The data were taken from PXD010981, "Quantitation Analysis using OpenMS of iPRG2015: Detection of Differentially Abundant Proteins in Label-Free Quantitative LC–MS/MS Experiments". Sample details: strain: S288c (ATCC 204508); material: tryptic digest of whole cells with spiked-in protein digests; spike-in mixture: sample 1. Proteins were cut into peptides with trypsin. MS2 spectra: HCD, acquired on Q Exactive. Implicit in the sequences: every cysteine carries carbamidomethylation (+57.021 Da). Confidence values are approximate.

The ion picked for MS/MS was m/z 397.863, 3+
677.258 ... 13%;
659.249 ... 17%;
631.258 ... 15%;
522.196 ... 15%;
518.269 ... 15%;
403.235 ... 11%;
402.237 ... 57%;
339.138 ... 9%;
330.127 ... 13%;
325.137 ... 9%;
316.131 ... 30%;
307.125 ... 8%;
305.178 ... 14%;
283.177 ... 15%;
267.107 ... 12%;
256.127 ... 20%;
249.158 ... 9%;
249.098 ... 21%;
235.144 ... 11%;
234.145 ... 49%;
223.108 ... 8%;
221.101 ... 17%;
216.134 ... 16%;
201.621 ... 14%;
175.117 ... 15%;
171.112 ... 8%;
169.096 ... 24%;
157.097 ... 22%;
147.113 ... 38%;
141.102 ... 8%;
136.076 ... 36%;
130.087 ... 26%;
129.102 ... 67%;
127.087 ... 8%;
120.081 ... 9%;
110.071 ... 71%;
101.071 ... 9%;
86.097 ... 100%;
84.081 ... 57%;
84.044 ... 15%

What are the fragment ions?
imm. E-H2O at 84.044; imm. K-NH3 at 84.081; imm. L/I at 86.097; imm. H at 110.071; y1-H2O at 129.102; y1-NH3 at 130.087; internal PA-CO at 141.102; y1 at 147.113; internal PA at 169.096; y4 2+ at 201.621; y2-H2O at 216.134; y2 at 234.145; b2-H2O at 249.098; y5-H2O 2+ at 249.158; internal PAS at 256.127; b2 at 267.107; y3 at 305.178; b6-H2O 2+ at 330.127; b6 2+ at 339.138; y4 at 402.237; b5-H2O at 522.196; b6-H2O at 659.249; b6 at 677.258

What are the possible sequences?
{"EHTDGHIPASK": "firm"}

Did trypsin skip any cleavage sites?
There are none.

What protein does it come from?
Single-stranded nucleic acid-binding protein (SBP1, P10080), residues 73 to 83.